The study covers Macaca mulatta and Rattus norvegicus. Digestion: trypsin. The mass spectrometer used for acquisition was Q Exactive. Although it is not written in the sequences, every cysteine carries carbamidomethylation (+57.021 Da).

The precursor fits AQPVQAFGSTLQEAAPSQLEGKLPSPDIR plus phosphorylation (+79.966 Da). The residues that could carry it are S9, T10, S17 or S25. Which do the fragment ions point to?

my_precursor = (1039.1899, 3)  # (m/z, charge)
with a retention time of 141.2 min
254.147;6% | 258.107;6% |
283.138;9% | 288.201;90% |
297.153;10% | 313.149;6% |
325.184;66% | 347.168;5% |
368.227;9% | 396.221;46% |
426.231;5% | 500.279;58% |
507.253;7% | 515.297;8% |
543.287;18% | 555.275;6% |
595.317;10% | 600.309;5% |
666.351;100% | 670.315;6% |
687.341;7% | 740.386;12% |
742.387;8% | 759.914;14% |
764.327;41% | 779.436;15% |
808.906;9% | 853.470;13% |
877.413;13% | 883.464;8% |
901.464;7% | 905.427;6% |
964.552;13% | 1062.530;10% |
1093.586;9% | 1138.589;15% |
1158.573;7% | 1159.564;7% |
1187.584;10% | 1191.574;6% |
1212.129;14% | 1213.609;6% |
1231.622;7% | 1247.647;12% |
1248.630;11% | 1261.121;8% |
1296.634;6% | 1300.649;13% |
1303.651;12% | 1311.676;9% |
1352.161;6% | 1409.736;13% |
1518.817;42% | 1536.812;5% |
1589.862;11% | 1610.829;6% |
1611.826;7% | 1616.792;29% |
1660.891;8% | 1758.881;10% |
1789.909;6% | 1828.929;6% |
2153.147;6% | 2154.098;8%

Site = S25; peptide = AQPVQAFGSTLQEAAPSQLEGKLPS[Phospho]PDIR. A modification at S25 accounts for y6+ at 764.327, y7+ at 877.413 and y9+ at 1062.530, whereas one at S17 does not. A fit to y6+ at 764.327, y7+ at 877.413 and y14+ at 1616.792 is obtained with S25 and not with T10. The assignment to S25 agrees with y6+ at 764.327, y7+ at 877.413 and y14+ at 1616.792, while the assignment to S9 does not.

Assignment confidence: high, 99%
Explained peaks: 666.351 y6-H3PO4+, 288.201 y2+, 325.184 int(QPV), 500.279 y4+, 396.221 b4+, 1518.817 y14-H3PO4+, 764.327 y6+, 1616.792 y14+, 543.287 int(PVQAF), 1138.589 y22-H3PO4++, 779.436 y7-H3PO4+, 1212.129 y23-H3PO4++, 759.914 y14-H3PO4++, 964.552 y9-H3PO4+, 1409.736 y27-H3PO4++, 877.413 y7+, 1247.647 y24-H3PO4++, 1589.862 y15-H3PO4+, 1758.881 y16+, 595.317 b6+, 1062.530 y9+, 297.153 b3+, 1187.584 y22++, 1311.676 y25-H3PO4++, 808.906 y14++, 1093.586 y10-H3PO4+, 368.227 a4+, 1261.121 y23++, 1660.891 y16-H3PO4+, 742.387 b7+, 507.253 b5-NH3+, 1352.161 y25-NH3++, 313.149 int(PSQ), 1296.634 y24++, 1789.909 y17-H3PO4+, 1191.574 y10+, 258.107 int(QE), 555.275 int(PSQLE), 426.231 int(PSQL), 347.168 int(QAF), 600.309 int(PVQAFG)